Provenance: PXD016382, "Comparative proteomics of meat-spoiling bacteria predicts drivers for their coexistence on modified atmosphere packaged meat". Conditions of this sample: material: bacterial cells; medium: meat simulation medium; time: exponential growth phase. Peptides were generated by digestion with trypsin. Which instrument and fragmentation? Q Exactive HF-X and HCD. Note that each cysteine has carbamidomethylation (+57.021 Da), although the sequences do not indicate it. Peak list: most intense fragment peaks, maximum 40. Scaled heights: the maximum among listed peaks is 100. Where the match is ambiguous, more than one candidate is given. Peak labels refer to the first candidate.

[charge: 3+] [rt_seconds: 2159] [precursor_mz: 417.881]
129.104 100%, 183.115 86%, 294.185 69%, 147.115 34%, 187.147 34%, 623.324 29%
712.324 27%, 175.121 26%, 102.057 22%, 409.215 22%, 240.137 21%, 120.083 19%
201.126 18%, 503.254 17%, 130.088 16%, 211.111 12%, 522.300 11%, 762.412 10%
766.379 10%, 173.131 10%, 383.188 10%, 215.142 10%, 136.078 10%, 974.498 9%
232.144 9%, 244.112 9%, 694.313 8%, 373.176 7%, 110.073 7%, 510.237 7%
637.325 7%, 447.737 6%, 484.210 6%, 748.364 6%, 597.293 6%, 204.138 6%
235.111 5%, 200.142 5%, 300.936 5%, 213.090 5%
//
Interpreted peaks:
147.115,y1 +K
294.185,y2 +F
409.215,y3 +D
522.300,y4 +L
637.325,y5 +D
766.379,y6 +E
447.737,y7(2+) +K
129.104,y1-18
130.088,y1-17
748.364,y6-18
503.254,y8-18(2+)
211.111,b2-18
597.293,b5-18
712.324,b6-18
102.057,a1
201.126,a2
373.176,int. KED
120.083,F immonium
What it could be:
1. EVEKEDLDFK [very strong]
Modified residues: none; Elemental formula: C55H86N12O21; Calculated mass: 1250.6030 Da; Bond coverage: 7 of 9; Source protein: DNA mismatch repair protein MutL (mutL, A0AAW9K099); Taxon: Carnobacterium maltaromaticum; Measured neutral mass: 1250.621 Da